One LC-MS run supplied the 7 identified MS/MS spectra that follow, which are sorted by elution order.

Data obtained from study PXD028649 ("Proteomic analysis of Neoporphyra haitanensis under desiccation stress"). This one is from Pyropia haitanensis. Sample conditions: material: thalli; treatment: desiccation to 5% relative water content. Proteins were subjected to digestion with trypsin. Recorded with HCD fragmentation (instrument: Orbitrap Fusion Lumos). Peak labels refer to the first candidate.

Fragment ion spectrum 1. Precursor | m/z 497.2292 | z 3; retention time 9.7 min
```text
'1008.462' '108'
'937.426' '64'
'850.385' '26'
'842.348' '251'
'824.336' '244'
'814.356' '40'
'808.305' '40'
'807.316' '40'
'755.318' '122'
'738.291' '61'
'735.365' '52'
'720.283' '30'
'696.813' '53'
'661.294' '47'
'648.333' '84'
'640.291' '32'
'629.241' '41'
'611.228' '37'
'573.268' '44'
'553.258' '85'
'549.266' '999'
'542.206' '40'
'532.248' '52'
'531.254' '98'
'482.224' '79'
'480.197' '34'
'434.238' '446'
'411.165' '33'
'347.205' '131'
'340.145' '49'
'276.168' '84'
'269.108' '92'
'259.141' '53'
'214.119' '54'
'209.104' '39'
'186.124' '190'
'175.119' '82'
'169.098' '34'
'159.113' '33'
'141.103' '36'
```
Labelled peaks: 175.119 -> y1, 186.124 -> a2, 209.104 -> int HA, 214.119 -> b2, 259.141 -> y2-17, 269.108 -> int MH, 276.168 -> y2, 340.145 -> int MHA, 347.205 -> y3, 411.165 -> int HASD, 434.238 -> y4, 482.224 -> b4, 531.254 -> y5-18, 549.266 -> y5, 553.258 -> b5, 573.268 -> y11^2, 640.291 -> b6, 648.333 -> y6, 735.365 -> y7, 738.291 -> b7-17, 755.318 -> b7, 814.356 -> a8, 824.336 -> b8-18, 842.348 -> b8, 850.385 -> y8, 937.426 -> y9, 1008.462 -> y10
Possible sequences:
1. NVMHASDSVDSATR | 99%
Calculated mass: 1488.6627 Da

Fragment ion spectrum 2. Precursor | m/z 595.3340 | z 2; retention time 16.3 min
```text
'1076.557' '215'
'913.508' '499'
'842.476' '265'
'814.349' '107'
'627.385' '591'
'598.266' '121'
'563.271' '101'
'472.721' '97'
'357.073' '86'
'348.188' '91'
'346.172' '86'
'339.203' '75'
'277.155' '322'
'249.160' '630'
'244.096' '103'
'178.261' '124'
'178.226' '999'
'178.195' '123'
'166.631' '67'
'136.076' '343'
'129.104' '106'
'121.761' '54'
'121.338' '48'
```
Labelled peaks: 129.104 -> y1-18, 136.076 -> imm. Y, 249.160 -> a2, 277.155 -> b2, 339.203 -> int PQL, 348.188 -> b3, 627.385 -> y6, 842.476 -> y8, 913.508 -> y9, 1076.557 -> y10
Possible sequences:
1. IYASQPQLAAK | 90%
Calculated mass: 1188.6503 Da

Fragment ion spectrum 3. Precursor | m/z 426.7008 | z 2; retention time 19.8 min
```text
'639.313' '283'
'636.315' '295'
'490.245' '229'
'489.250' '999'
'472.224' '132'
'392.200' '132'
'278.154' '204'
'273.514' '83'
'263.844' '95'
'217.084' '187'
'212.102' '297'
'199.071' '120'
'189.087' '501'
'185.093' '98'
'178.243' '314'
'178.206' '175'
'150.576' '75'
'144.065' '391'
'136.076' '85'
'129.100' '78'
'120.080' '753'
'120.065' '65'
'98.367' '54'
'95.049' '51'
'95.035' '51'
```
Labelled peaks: 120.080 -> imm. F, 189.087 -> a2, 199.071 -> b2-18, 212.102 -> int PN, 217.084 -> b2, 278.154 -> y2, 392.200 -> y3, 472.224 -> y4-17, 489.250 -> y4, 636.315 -> y5
Possible sequences:
1. DTFPNMK | 98%
Calculated mass: 851.3847 Da

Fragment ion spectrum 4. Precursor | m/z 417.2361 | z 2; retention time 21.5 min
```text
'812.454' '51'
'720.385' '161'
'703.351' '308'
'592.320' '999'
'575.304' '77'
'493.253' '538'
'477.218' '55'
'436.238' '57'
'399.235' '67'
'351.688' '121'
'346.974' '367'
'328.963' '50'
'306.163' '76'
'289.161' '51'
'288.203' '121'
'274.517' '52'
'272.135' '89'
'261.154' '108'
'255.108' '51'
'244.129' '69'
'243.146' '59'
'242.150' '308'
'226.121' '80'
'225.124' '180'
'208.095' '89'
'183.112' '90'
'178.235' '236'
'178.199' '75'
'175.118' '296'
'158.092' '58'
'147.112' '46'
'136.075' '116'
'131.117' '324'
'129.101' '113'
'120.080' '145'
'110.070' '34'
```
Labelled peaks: 120.080 -> imm. F, 158.092 -> y1-17, 175.118 -> y1, 225.124 -> b2-17, 242.150 -> b2, 272.135 -> y2-17, 289.161 -> y2, 436.238 -> y3, 493.253 -> y4, 575.304 -> y5-17, 592.320 -> y5, 703.351 -> y6-17, 720.385 -> y6
Possible sequences:
1. LQVGFNR | 99%
Calculated mass: 832.4555 Da

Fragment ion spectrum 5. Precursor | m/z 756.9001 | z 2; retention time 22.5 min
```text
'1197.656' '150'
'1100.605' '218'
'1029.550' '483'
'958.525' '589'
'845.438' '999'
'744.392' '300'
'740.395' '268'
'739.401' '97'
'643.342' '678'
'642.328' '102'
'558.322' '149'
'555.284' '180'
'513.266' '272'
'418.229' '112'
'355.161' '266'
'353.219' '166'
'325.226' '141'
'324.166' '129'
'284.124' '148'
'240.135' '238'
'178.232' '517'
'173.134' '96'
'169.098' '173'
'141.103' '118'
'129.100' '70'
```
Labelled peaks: 141.103 -> int PA-28, 169.098 -> int PA, 240.135 -> int PAA, 284.124 -> int DPA, 353.219 -> int PAAI, 355.161 -> int PQE, 418.229 -> y4, 555.284 -> b6, 643.342 -> y6, 744.392 -> y7, 845.438 -> y8, 958.525 -> y9, 1029.550 -> y10, 1100.605 -> y11, 1197.656 -> y12
Possible sequences:
1. ISDPAAITTPQEAAK | 99%
Calculated mass: 1511.7831 Da

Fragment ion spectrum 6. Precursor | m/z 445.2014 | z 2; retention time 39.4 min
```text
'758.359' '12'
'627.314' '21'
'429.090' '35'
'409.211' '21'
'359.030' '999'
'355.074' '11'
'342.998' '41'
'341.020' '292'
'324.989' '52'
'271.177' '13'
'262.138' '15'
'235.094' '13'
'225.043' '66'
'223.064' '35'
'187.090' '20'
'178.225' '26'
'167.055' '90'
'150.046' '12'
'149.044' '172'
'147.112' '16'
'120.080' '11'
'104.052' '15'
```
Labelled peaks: 104.052 -> imm. M, 120.080 -> imm. F, 147.112 -> y1, 235.094 -> a2, 262.138 -> y2, 409.211 -> y3, 627.314 -> y5, 758.359 -> y6
Possible sequences:
1. MMAFFDK | 90%
Calculated mass: 888.3874 Da

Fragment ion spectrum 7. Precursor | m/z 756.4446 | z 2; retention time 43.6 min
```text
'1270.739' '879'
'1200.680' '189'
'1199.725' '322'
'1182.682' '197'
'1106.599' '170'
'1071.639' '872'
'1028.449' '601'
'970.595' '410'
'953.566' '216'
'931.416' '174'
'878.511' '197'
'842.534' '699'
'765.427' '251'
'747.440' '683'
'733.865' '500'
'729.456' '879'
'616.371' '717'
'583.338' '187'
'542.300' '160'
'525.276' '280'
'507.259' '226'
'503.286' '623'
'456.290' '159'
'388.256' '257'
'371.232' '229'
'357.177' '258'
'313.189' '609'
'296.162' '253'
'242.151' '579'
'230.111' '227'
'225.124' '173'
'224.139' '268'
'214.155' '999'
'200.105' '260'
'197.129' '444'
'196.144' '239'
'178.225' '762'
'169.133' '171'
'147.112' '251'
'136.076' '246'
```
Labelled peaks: 147.112 -> y1, 200.105 -> int AQ, 214.155 -> a2, 224.139 -> b2-18, 225.124 -> b2-17, 242.151 -> b2, 296.162 -> b3-17, 313.189 -> b3, 357.177 -> int IDQ, 371.232 -> y3-17, 388.256 -> y3, 503.286 -> y4, 525.276 -> b5-17, 542.300 -> b5, 616.371 -> y5, 729.456 -> y6, 747.440 -> p-18^2, 765.427 -> b7-18, 842.534 -> y7, 878.511 -> b8-18, 953.566 -> y8-17, 970.595 -> y8, 1071.639 -> y9, 1106.599 -> b10-18, 1182.682 -> y10-17, 1270.739 -> y11
Possible sequences:
1. QLAQTQIIIDQIK | 99%
Calculated mass: 1510.8719 Da